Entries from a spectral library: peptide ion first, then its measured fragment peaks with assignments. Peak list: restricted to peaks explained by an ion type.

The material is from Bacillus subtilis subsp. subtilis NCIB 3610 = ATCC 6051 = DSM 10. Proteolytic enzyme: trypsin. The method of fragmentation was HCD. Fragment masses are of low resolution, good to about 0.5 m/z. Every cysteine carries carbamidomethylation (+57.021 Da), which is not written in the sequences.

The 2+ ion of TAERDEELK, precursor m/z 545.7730
242.12 9 y2-H2O+
260.22 56 y2+
302.10 10 b3+
372.18 10 y3-NH3+
389.24 6 y3+
518.21 26 y4+
519.11 8 y4+ iso1
573.26 24 b5+
574.23 7 b5+ iso1
702.28 24 b6+
831.25 100 b7+
832.37 29 b7+ iso1
944.40 48 b8+
945.43 17 b8+ iso1
Confidence: almost certain, 99%

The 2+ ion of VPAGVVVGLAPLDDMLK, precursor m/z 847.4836
242.13 6 y2-H2O+
260.22 30 y2+
297.16 8 a4+
325.24 22 b4+
373.15 8 y3-H2O+
396.09 10 a5+
424.19 15 b5+
495.28 5 a6+
523.32 10 b6+
814.32 7 y7-NH3+
831.31 11 y7+
832.32 7 y7+ iso1
1073.60 100 b12+
Confidence: almost certain, 99%